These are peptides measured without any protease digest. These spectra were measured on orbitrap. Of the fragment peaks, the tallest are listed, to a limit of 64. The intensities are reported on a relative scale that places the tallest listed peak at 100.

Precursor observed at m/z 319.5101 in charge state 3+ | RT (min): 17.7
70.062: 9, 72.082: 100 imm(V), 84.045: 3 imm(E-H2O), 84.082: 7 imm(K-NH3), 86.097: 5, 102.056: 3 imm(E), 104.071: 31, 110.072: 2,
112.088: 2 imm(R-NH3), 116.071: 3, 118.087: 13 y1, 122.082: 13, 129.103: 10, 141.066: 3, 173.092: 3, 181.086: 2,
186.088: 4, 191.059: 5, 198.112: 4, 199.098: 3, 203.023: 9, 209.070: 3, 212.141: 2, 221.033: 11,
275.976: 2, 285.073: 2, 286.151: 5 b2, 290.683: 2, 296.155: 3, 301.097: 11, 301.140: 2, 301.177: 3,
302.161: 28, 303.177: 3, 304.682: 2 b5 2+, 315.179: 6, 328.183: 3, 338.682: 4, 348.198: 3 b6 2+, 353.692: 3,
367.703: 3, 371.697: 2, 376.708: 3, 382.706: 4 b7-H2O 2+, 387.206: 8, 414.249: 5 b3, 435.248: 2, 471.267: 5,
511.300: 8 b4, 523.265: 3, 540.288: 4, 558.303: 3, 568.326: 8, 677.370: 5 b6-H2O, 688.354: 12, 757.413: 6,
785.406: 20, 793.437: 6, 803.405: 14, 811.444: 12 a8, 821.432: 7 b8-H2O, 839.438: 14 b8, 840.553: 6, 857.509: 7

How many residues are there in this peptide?
It has 9 residues.

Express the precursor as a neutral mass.
M = (m/z − 1.00728) × 3 = 955.508 Da.

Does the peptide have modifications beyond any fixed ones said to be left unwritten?
No reportable modification.

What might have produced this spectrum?
REKPPSSGV, strong, 95%

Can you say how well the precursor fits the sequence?
Compared with the calculated m/z (319.5102), the error amounts to -0.2 ppm.

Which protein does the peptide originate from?
Elongin-A (ELOA, Q14241), residues 290 to 298.

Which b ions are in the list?
b2, b3, b4, b5, b6 and b8.

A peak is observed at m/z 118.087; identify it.
m/z 118.087 is y1: the last residue (V), charge 1+.